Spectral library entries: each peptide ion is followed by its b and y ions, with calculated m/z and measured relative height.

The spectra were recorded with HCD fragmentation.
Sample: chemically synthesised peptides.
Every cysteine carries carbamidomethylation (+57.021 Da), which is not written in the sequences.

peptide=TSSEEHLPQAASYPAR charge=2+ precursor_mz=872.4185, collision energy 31
(175.119, 2) [y1]
(343.209, 5) [y3]
(480.749, 1) [y9++]
(506.272, 2) [y4]
(534.204, 2) [b5]
(593.304, 3) [y5]
(605.820, 4) [y11++]
(664.341, 3) [y6]
(671.263, 22) [b6]
(735.378, 4) [y7]
(778.379, 2) [y14++]
(784.347, 27) [b7]
(821.895, 1) [y15++]
(960.490, 100) [y9]
(1073.574, 16) [y10]
(1080.496, 1) [b10]
(1210.633, 6) [y11]
(1339.675, 1) [y12]

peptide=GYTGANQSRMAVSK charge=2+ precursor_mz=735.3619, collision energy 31
(147.113, 27) [y1]
(221.092, 33) [b2]
(234.145, 100) [y2]
(322.140, 17) [b3]
(333.213, 23) [y3]
(404.250, 8) [y4]
(450.198, 8) [b5]
(468.220, 4) [b9++]
(510.766, 4) [y9++]
(533.740, 5) [b10++]
(535.291, 5) [y5]
(546.285, 5) [y10++]
(569.259, 10) [b11++]
(574.796, 28) [y11++]
(618.793, 4) [b12++]
(625.320, 83) [y12++]
(691.392, 6) [y6]
(692.300, 3) [b7]
(706.851, 14) [y13++]
(778.424, 18) [y7]
(906.483, 15) [y8]
(935.433, 8) [b9]
(1020.526, 34) [y9]
(1066.474, 8) [b10]
(1091.563, 15) [y10]
(1137.511, 32) [b11]
(1148.584, 40) [y11]
(1236.579, 65) [b12]
(1249.632, 23) [y12]
(1323.611, 22) [b13]

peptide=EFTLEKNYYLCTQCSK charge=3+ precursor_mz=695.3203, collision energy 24
(147.113, 4) [y1]
(234.145, 5) [y2]
(277.118, 11) [b2]
(312.145, 3) [y5++]
(378.166, 4) [b3]
(392.160, 19) [y6++]
(394.175, 13) [y3]
(448.702, 17) [y7++]
(491.250, 2) [b4]
(513.251, 4) [b8++]
(522.234, 12) [y4]
(530.234, 5) [y8++]
(594.782, 4) [b9++]
(620.293, 3) [b5]
(623.282, 44) [y5]
(651.324, 2) [b10++]
(732.834, 12) [y11++]
(783.312, 100) [y6]
(797.355, 19) [y12++]
(853.897, 16) [y13++]
(862.430, 5) [b7]
(896.396, 65) [y7]
(904.421, 47) [y14++]
(977.956, 1) [y15++]
(1025.494, 16) [b8]
(1059.460, 10) [y8]
(1188.557, 10) [b9]
(1222.523, 2) [y9]
(1301.641, 3) [b10]
(1336.566, 2) [y10]

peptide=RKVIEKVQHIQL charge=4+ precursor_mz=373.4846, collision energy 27
(132.102, 22) [y1]
(192.640, 4) [b3++]
(249.182, 4) [b4++]
(260.160, 1) [y2]
(285.203, 9) [b2]
(313.703, 1) [b5++]
(373.565, 82) [b9+++]
(377.750, 3) [b6++]
(384.272, 6) [b3]
(411.259, 27) [b10+++]
(427.285, 2) [b7++]
(433.266, 3) [y7++]
(453.945, 16) [b11+++]
(491.314, 3) [b8++]
(497.356, 3) [b4]
(559.843, 100) [b9++]
(616.385, 22) [b10++]
(626.398, 5) [b5]

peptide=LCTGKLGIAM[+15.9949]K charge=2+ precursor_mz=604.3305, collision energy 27
(147.113, 27) [y1]
(274.122, 70) [b2]
(294.148, 16) [y2]
(365.185, 17) [y3]
(375.170, 8) [b3]
(467.773, 23) [y9++]
(531.278, 6) [b10++]
(535.291, 20) [y5]
(547.788, 78) [y10++]
(560.286, 11) [b5]
(648.375, 22) [y6]
(673.370, 11) [b6]
(730.392, 7) [b7]
(776.470, 6) [y7]
(833.491, 33) [y8]
(843.476, 12) [b8]
(914.513, 12) [b9]
(934.539, 100) [y9]
(1061.548, 10) [b10]
(1094.570, 6) [y10]

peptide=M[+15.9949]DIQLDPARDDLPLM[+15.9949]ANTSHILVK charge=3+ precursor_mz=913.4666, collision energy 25
(147.113, 18) [y1]
(246.181, 14) [y2]
(263.070, 23) [b2]
(359.265, 18) [y3]
(376.154, 64) [b3]
(504.212, 18) [b4]
(565.305, 5) [y10++]
(617.296, 14) [b5]
(643.788, 18) [b11++]
(670.374, 100) [y12++]
(700.330, 18) [b12++]
(726.916, 5) [y13++]
(732.323, 32) [b6]
(748.856, 5) [b13++]
(797.488, 9) [y7]
(805.398, 14) [b14++]
(878.916, 5) [b15++]
(911.531, 23) [y8]
(982.568, 23) [y9]
(1004.038, 68) [y18++]
(1061.552, 32) [y19++]
(1118.094, 14) [y20++]
(1129.603, 18) [y10]
(1182.123, 32) [y21++]
(1242.688, 5) [y11]
(1247.109, 5) [b22++]
(1296.643, 5) [b23++]
(1339.740, 18) [y12]
(1399.652, 45) [b12]

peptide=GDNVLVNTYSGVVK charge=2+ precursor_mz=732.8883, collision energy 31
(147.113, 9) [y1]
(173.056, 9) [b2]
(246.181, 13) [y2]
(287.099, 60) [b3]
(345.250, 3) [y3]
(386.167, 47) [b4]
(402.271, 12) [y4]
(489.303, 22) [y5]
(499.251, 18) [b5]
(598.320, 7) [b6]
(652.366, 15) [y6]
(753.414, 18) [y7]
(867.457, 88) [y8]
(966.525, 100) [y9]
(1079.609, 96) [y10]
(1178.678, 6) [y11]

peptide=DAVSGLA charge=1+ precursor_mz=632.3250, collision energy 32
(187.071, 93) [b2]
(203.139, 34) [y2]
(260.160, 10) [y3]
(286.140, 100) [b3]
(347.193, 24) [y4]
(373.172, 52) [b4]
(430.193, 36) [b5]
(543.277, 11) [b6]

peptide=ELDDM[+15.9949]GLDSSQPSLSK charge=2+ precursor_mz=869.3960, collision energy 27
(147.113, 5) [y1]
(234.145, 22) [y2]
(243.134, 3) [b2]
(347.229, 6) [y3]
(358.161, 1) [b3]
(434.261, 6) [y4]
(473.188, 3) [b4]
(531.314, 100) [y5]
(620.223, 5) [b5]
(633.306, 4) [y12++]
(659.372, 6) [y6]
(677.245, 4) [b6]
(690.819, 3) [y13++]
(746.404, 12) [y7]
(748.333, 4) [y14++]
(790.329, 6) [b7]
(804.875, 2) [y15++]
(833.436, 22) [y8]
(905.356, 4) [b8]
(948.463, 51) [y9]
(992.388, 2) [b9]
(1061.547, 9) [y10]
(1079.420, 2) [b10]
(1118.569, 35) [y11]
(1207.478, 6) [b11]
(1265.604, 7) [y12]
(1380.631, 5) [y13]
(1495.658, 7) [y14]

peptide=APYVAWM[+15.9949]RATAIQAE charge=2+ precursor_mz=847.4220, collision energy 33
(148.060, 45) [y1]
(169.097, 80) [b2]
(219.098, 25) [y2]
(332.160, 100) [b3]
(347.156, 23) [y3]
(431.229, 62) [b4]
(460.240, 4) [y4]
(496.245, 6) [b8++]
(502.266, 20) [b5]
(531.763, 7) [b9++]
(582.287, 36) [b10++]
(617.805, 20) [b11++]
(674.348, 5) [b12++]
(688.345, 6) [b6]
(703.362, 5) [y7]
(738.377, 5) [b13++]
(835.381, 2) [b7]
(859.463, 12) [y8]
(991.482, 6) [b8]
(1006.499, 9) [y9]
(1062.519, 4) [b9]
(1163.567, 13) [b10]
(1192.578, 18) [y10]
(1234.604, 28) [b11]
(1263.615, 26) [y11]
(1347.688, 26) [b12]
(1362.683, 11) [y12]
(1475.746, 3) [b13]
(1525.747, 5) [y13]

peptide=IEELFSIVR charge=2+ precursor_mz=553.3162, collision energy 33
(175.119, 10) [y1]
(243.134, 61) [b2]
(274.187, 6) [y2]
(311.190, 3) [y5++]
(372.177, 29) [b3]
(387.271, 6) [y3]
(474.303, 31) [y4]
(485.261, 3) [b4]
(621.372, 60) [y5]
(734.456, 39) [y6]
(863.499, 100) [y7]
(992.541, 39) [y8]